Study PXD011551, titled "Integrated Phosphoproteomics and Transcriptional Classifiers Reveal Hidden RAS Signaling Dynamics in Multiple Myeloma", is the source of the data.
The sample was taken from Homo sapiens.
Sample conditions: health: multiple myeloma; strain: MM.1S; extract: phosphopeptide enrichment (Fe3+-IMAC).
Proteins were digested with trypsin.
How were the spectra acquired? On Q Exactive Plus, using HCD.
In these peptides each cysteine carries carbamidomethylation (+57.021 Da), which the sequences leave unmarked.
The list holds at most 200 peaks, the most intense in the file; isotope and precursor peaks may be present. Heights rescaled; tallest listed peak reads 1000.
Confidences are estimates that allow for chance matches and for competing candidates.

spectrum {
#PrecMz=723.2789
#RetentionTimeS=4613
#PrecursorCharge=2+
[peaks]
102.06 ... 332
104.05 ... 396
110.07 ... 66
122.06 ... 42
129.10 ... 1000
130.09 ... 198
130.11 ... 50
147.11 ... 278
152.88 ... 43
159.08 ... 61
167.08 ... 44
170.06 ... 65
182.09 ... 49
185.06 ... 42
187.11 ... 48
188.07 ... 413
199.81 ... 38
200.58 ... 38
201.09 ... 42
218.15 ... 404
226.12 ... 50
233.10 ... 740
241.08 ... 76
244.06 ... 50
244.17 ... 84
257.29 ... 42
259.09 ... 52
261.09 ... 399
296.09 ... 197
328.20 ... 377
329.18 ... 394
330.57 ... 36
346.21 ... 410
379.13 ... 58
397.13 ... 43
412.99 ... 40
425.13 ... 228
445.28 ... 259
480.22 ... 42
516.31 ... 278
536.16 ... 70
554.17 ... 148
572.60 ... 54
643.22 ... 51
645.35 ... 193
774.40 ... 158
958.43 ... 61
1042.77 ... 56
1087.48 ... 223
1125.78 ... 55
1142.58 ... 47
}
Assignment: MEES(ph)DEEAVQAK
How sure: 99%
Close rivals: nothing close
Modified residues: phosphorylation on S4; Formula: C54H89N14O28PS; Calculated monoisotopic mass: 1444.5429 Da; Matched intensity: 70%; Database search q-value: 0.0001; Species: Homo sapiens; Neutral mass: 1444.543 Da
What each peak is: 129.10 [y1-H2O], 233.10 [a2], 346.21 [y3], 218.15 [y2], 261.09 [b2], 104.05 [imm(M)], 329.18 [y3-NH3], 328.20 [y3-H2O], 102.06 [imm(E)], 516.31 [y5], 147.11 [y1], 445.28 [y4], 130.09 [y1-NH3], 645.35 [y6], 774.40 [y7], 241.08 [int(EE-H2O)], 259.09 [int(EE)], 130.11 [y1-H2O isotope], 201.09 [int(EA)]